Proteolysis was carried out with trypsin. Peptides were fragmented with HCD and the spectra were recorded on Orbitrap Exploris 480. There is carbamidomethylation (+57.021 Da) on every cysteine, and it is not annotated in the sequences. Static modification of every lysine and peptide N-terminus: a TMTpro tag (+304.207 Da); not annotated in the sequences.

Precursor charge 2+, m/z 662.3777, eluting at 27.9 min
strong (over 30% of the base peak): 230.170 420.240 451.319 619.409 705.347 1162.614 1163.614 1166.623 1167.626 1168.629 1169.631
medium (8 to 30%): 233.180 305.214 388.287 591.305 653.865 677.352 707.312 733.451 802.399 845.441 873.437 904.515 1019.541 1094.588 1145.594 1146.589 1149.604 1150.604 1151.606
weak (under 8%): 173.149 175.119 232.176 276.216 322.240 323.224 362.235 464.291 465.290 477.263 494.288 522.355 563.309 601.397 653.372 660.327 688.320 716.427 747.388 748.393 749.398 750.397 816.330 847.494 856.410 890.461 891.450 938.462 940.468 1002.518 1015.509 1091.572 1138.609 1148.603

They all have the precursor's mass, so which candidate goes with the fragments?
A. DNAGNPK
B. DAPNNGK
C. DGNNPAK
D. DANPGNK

Candidate C.

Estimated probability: 0.99
Explained peaks: 619.409 is y3, 705.347 is b4, 451.319 is y1, 420.240 is b1, 904.515 is y6, 591.305 is b3, 653.865 is p-NH3^2+, 677.352 is a4, 873.437 is b6, 733.451 is y4, 305.214 is intact tag, 802.399 is b5, 845.441 is a6, 477.263 is b2, 716.427 is y4-NH3, 522.355 is y2, 653.372 is p-H2O^2+, 847.494 is y5, 563.309 is a3, 856.410 is b6-NH3, 688.320 is b4-NH3, 601.397 is y3-H2O